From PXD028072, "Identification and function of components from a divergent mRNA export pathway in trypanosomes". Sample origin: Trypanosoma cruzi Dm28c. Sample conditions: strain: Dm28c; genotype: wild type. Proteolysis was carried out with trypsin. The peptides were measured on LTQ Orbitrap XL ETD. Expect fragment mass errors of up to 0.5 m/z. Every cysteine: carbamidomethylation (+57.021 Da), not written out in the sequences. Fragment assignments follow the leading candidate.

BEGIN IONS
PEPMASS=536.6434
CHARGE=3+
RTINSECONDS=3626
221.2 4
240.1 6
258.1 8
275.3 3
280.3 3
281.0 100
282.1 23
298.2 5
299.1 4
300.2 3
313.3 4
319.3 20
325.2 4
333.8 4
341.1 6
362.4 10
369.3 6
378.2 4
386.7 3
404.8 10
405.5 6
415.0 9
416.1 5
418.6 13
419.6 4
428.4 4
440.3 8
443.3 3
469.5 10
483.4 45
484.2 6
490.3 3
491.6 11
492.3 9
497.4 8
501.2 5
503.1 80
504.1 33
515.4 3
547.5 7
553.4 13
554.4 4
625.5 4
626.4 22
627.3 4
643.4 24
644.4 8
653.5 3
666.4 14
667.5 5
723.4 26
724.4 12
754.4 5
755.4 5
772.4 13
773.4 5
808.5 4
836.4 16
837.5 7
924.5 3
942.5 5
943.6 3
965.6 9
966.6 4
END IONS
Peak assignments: {"319.3": "y3 +TAK", "515.4": "y5 +PV", "258.1": "y5++", "643.4": "y6 +Q", "772.4": "y7 +E", "443.3": "y8++ +L", "942.5": "y9 +G", "653.5": "y12++ +HLL", "440.3": "b3 +(+26.02)-LYH", "553.4": "b4 +L", "666.4": "b5 +L", "333.8": "b5++", "723.4": "b6 +G", "362.4": "b6++", "836.4": "b7 +L", "418.6": "b7++", "965.6": "b8 +E", "483.4": "b8++", "547.5": "b9++ +Q", "497.4": "y5-H2O", "625.5": "y6-H2O", "626.4": "y6-NH3", "754.4": "y7-H2O", "924.5": "y9-H2O", "275.3": "a2", "554.4": "b4 isotope", "627.3": "y6-NH3 isotope", "667.5": "b5 isotope", "724.4": "b6 isotope", "773.4": "y7 isotope", "837.5": "b7 isotope", "943.6": "y9 isotope", "966.6": "b8 isotope"}
Assignment: (+26.02)-LYHLLGLEQPVTAK, high
Calculated monoisotopic mass: 1606.9083 Da | Error: +0.1 ppm | Intensity explained: 46% | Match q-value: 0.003 | Protein match: J domain-containing protein (TCDM_03462, V5DK11) | Residues: 15-28 | Measured neutral mass: 1606.908 Da | Residues whose order the peaks leave open: L1-Y2, P10-V11, T12-K14